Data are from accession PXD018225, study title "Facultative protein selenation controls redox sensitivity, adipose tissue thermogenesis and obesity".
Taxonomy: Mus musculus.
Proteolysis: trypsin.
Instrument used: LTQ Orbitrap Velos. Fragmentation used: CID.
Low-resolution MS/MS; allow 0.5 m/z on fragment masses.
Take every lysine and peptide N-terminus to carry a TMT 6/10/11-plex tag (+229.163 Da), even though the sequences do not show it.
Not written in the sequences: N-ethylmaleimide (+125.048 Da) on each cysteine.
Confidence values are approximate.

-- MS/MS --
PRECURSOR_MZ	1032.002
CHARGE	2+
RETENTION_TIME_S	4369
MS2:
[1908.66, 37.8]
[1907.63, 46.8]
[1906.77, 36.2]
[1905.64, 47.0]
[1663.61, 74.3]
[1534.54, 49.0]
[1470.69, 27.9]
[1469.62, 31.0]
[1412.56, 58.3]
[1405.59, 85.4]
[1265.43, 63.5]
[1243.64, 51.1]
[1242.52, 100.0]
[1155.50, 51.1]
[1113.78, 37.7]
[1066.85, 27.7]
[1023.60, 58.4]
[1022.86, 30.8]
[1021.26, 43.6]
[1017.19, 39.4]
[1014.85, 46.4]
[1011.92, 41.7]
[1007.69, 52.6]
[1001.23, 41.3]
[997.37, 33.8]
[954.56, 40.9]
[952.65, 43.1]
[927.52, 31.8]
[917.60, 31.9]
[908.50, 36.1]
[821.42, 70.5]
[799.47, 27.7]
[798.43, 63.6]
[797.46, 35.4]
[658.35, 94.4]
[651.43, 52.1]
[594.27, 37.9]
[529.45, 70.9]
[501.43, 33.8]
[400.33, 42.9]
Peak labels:
400.33 → b2
501.43 → a3
594.27 → y3
651.43 → y4
658.35 → b4
798.43 → y5
799.47 → y5 isotope
821.42 → b5
908.50 → b6
927.52 → y6
1022.86 → prec-H2O++
1155.50 → y7
1242.52 → y8
1243.64 → y8 isotope
1265.43 → b8
1405.59 → y9
1412.56 → b9
1469.62 → b10
1470.69 → b10 isotope
1534.54 → y10
1663.61 → y11
Ranking:
1. AVEEYSCEFGSMK (confident, 99%)
Formula: C85[13C]8H141N17[15N]2O29S2
Monoisotopic mass: 2061.9793 Da
Cleavages seen: 9 of 12
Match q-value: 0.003
Protein match: Solute carrier family 25 member 3 (Slc25a3, Q8VEM8)
Position in protein: 46-58
Protein's organism: Mus musculus
Cleavage: one end was not made by the enzyme
Order not fixed by the main ion series: A1-V2, S11-K13